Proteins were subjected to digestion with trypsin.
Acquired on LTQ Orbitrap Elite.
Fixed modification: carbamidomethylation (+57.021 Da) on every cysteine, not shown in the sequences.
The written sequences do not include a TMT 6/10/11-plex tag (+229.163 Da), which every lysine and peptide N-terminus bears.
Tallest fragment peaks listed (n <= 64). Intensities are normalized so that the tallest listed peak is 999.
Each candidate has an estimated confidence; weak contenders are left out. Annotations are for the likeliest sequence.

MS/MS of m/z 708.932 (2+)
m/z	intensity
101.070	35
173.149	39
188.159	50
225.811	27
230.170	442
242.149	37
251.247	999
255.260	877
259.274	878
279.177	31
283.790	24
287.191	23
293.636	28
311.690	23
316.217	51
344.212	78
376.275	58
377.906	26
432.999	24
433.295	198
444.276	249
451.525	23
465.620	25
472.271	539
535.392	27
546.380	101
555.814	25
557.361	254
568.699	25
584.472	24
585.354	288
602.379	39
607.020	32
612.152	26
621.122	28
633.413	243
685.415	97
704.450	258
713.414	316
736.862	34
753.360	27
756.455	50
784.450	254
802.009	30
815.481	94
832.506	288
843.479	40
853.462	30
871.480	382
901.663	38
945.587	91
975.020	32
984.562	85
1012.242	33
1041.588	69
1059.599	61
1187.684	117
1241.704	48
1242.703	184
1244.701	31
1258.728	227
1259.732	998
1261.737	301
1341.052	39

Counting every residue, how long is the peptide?
10 residues in total.

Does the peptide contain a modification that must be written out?
No modification to report.

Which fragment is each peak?
376.275 → y1 +K
433.295 → y2 +G
546.380 → y3 +L
633.413 → y4 +S
704.450 → y5 +A
832.506 → y6 +Q
945.587 → y7 +I
287.191 → b1 +G
344.212 → b2 +G
472.271 → b3 +Q
585.354 → b4 +I
713.414 → b5 +Q
784.450 → b6 +A
871.480 → b7 +S
984.562 → b8 +L
1041.588 → b9 +G
815.481 → y6-NH3
316.217 → a2
444.276 → a3
557.361 → a4
685.415 → a5
756.455 → a6
101.070 → imm. Q
230.170 → whole tag

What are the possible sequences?
GGQIQASLGK
Certainty: 99%

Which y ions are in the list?
y1, y2, y3, y4, y5, y6 and y7.

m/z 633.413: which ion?
The signal at m/z 633.413 corresponds to y4, namely the last 4 residues (SLGK), charge 1+.

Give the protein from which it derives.
Uncharacterized protein (MGAL_10B066915, A0A8B6GLU9), residues 75 to 84.

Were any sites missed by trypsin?
No site was missed.